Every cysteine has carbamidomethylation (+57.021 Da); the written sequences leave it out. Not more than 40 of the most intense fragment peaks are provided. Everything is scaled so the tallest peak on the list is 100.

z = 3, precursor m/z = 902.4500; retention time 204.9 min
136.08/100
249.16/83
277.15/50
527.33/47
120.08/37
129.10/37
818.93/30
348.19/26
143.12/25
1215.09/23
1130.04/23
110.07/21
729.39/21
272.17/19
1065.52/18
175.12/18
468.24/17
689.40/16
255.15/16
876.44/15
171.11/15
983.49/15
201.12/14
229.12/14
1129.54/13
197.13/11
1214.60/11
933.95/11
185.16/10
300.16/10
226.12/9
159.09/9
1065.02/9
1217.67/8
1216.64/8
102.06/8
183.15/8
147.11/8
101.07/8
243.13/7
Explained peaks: 175.12 [y1 +R], 272.17 [y2 +P], 527.33 [y5 +AAI], 729.39 [y7 +SD], 818.93 [y14++], 876.44 [y15++ +D], 933.95 [y16++ +D], 983.49 [y17++ +V], 1065.02 [y18++ +Y], 1129.54 [y19++ +E], 1214.60 [y21++ +AV], 277.15 [b2 +YI], 348.19 [b3 +A], 255.15 [y2-NH3], 249.16 [a2], 143.12 [int. AV-CO], 171.11 [int. AV], 201.12 [int. VE-CO], 229.12 [int. VE], 300.16 [int. AVE], 101.07 [immonium Q], 102.06 [immonium E], 120.08 [immonium F], 136.08 [immonium Y], 1065.52 [y18++ isotope], 1130.04 [y19++ isotope]
Candidate sequences:
1. YIAVEYVDDTQFLRFDSDAAIPR as its M+1 isotope	90%
Molecular formula: C123H182N30O39 | Monoisotopic mass: 2703.3180 Da | Backbone bonds with an ion: 12 of 22 | Protein: HLA class I histocompatibility antigen, alpha chain F (HLA-F, P30511) | Position in protein: 43-65 | Protein's organism: Homo sapiens | Precursor neutral mass: 2704.328 Da (M+1 peak) | Order taken from the database: Y1-I2, T10-D16, S17-D18, A19-I21

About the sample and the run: The specimen is from Homo sapiens. Sample details: material: peripheral blood mononuclear cells; treatment: inflammatory stimulation; extract: cytoplasmic protein fraction; method: Q Exactive, shotgun LC-MS/MS. The sample was digested using trypsin. Fragmentation used: HCD.